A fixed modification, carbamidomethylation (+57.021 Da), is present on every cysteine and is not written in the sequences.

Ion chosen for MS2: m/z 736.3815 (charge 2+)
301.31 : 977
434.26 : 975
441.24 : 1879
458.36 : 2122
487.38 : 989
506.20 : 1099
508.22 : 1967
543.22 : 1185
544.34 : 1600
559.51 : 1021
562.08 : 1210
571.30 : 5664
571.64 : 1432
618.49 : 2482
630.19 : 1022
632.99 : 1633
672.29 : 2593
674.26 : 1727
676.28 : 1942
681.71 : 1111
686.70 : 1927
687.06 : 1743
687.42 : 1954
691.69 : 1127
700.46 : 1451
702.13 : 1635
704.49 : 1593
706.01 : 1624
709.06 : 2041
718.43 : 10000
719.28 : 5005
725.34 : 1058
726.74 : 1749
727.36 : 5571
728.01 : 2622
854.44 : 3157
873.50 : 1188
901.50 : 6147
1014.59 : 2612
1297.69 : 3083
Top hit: YLAGGRPGELPGER
Estimated confidence: high
Other contenders: none
Modifications: none; Elemental formula: C64H102N20O20; Calculated monoisotopic mass: 1470.7579 Da; Precursor error: -6.4 ppm; Bond coverage: 5 of 13; From protein: Threonine dehydratase (AB1Y20_008456, A0AB34IQD1); Residues: 496-509; Organism: Prymnesium parvum; Observed mass: 1470.748 Da; Residues whose order the peaks leave open: Y1-R6, P7-G8, P11-E13
Fragment matches: 901.50 (b9) | 571.30 (y5) | 727.36 (prec-H2O²⁺) | 854.44 (y8) | 1297.69 (b13) | 1014.59 (b10) | 618.49 (b6) | 458.36 (y4) | 687.42 (a7) | 441.24 (y4-NH3) | 700.46 (y6) | 873.50 (a9) | 434.26 (a5)

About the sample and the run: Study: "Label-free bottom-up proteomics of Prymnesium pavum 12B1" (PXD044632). Source organism: Prymnesium parvum. Lyophilized cells lysed in urea/SDS buffer, sonicated, reduced (DTT), alkylated (IAA), trypsin digested; nanoLC C18 (150 mm) 183-min gradient, Orbitrap Fusion positive mode, data-dependent HCD with ion-trap MS2. Sample conditions: strain: 12B1; material: lyophilized cell pellet; extract: tryptic peptides (urea/SDS lysate). The proteins had been digested by trypsin. Instrument: Orbitrap Fusion (fragmentation by CID). Fragment masses are of low resolution, good to about 0.5 m/z.